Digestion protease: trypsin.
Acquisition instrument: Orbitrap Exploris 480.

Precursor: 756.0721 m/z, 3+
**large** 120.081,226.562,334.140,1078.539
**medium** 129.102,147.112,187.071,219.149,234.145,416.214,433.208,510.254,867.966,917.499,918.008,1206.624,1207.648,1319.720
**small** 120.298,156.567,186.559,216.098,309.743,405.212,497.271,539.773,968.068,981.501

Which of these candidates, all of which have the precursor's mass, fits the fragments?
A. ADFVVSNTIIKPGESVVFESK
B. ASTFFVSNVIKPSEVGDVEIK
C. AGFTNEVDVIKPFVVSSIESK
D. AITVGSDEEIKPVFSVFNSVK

(A)

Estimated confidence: high
Peak labels:
* 147.112 = y1
* 234.145 = y2
* 510.254 = y4
* 1078.539 = y10
* 539.773 = y10²⁺
* 1206.624 = y11
* 1319.720 = y12
* 867.966 = y16²⁺
* 917.499 = y17²⁺
* 187.071 = b2
* 334.140 = b3
* 433.208 = b4
* 129.102 = y1-H2O
* 405.212 = a4
* 216.098 = int(NT)
* 416.214 = int(SNTI)
* 120.081 = immonium F
* 918.008 = y17²⁺ 13C